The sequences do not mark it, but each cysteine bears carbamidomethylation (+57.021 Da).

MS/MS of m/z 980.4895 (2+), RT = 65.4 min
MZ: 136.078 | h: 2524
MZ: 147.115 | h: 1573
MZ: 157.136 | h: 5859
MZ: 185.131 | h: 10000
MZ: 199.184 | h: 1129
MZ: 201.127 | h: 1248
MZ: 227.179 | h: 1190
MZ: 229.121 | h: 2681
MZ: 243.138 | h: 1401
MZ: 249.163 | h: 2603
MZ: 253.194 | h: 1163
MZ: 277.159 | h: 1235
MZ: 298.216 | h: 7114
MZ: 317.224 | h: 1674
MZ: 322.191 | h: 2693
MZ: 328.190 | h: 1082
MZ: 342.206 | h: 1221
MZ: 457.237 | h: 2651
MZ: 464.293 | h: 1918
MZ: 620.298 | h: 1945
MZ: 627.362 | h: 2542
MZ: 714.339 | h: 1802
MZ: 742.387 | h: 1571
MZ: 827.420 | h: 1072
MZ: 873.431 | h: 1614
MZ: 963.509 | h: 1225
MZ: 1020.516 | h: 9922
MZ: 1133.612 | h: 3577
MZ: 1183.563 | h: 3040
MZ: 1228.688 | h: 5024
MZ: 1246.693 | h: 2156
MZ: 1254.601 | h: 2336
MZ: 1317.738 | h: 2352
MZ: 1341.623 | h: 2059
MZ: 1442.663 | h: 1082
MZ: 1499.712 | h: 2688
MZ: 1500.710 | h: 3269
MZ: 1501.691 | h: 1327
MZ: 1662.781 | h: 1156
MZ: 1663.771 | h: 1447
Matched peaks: y1 +K = 147.115; y3 +GL = 317.224; y4 +F = 464.293; y5 +Y = 627.362; y6 +D = 742.387; y7 +M = 873.431; y9 +YF = 1183.563; y10 +A = 1254.601; y11 +S = 1341.623; y13 +GT = 1499.712; y14 +Y = 1662.781; b2 +AI = 185.131; b3 +L = 298.216; a2 = 157.136; int(IL-CO) = 199.184; int(IL) = 227.179; int(LY-CO) = 249.163; int(LY) = 277.159; Y immonium = 136.078; y13 iso1 = 1500.710; y14 iso1 = 1663.771
Top hit: AILYGTSAYFMDYFGLK
Match probability: 0.90
Modified residues: none
Molecular formula: C95H134N18O25S
Explained intensity: 56%
Backbone bonds with an ion: 12 of 16
Protein: Segregation and condensation protein B (scpB, A0A7Z8G3L8)
Protein's organism: Carnobacterium divergens
Observed mass: 1958.964 Da
Order taken from the database: A1-I2, G5-T6, Y9-F10, G15-L16
Likely interfering peptide: IEGEDVALIGANVLEDFR, charge 2, m/z 980.51; its peaks: b2 = 243.138; y2 = 322.191; b7 = 714.339; y8 = 963.509; y10 = 1133.612; y11 = 1246.693; y12 = 1317.738

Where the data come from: The digest was prepared with trypsin. Instrument = Q Exactive HF-X; fragmentation = HCD.